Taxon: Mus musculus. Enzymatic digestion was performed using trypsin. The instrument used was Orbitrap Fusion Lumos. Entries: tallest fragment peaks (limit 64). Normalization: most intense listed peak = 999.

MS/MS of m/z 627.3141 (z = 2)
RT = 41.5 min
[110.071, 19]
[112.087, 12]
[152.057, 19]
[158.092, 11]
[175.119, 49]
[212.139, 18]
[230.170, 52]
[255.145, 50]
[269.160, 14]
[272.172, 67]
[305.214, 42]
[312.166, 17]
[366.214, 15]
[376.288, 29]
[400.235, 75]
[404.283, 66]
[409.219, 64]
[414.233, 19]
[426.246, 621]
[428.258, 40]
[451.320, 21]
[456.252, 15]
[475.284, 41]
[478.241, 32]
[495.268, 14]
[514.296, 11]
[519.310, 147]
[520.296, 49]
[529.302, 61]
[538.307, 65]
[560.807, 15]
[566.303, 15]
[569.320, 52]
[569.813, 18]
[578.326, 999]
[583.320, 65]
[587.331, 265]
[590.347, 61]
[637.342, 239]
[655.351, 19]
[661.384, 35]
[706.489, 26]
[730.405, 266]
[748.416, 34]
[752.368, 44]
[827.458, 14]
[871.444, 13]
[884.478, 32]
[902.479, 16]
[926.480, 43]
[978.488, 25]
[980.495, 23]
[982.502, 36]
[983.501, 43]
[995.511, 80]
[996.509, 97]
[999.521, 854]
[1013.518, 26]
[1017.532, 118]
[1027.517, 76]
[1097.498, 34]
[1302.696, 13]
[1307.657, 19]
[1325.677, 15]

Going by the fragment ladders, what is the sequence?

The neutral mass is 1252.614 Da for the 2+ precursor at m/z 627.3141.

y ladder from the C-terminus, baseline water + proton = 19.018:
y1 175.119: +156.101 = R
y2 272.172: +97.053 = P
y4 426.246: +154.074 = a gap consistent with G + P
Subtract the last y ion from the whole peptide (MH+): 827.37 = an unassigned stretch

From a start of one proton (1.007), the b ions read from the N-terminal end:
b1 404.283: +403.276 = V with the terminal +304.21
b2 519.310: +115.027 = D
b3 590.347: +71.037 = A
b4 661.384: +71.037 = A

From b 661.384, y 426.246 and the neutral mass: 167.00 = S(+79.97)

These singly charged ions give only part of the sequence: [+304.2071]-VDAAS[+79.9663]{154.074}PR.

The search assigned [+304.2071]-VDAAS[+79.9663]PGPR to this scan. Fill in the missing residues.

154.074: PG, 154.074 by calculation
The whole peptide comes to 1252.614 Da, against 1252.614 measured.

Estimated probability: 0.99
Assignments: 175.12 = y1 | 272.17 = y2 | 426.25 = y4 | 404.28 = b1 | 519.31 = b2 | 590.35 = b3 | 661.38 = b4 | 158.09 = y1-NH3 | 255.15 = y2-NH3 | 312.17 = y3-NH3 | 409.22 = y4-NH3 | 495.27 = y5-H3PO4 | 566.30 = y6-H3PO4 | 637.34 = y7-H3PO4 | 752.37 = y8-H3PO4 | 730.41 = b5-H3PO4 | 827.46 = b6-H3PO4 | 884.48 = b7-H3PO4 | 376.29 = a1 | 578.33 = prec-H3PO4++ | 112.09 = imm(R-NH3) | 305.21 = whole tag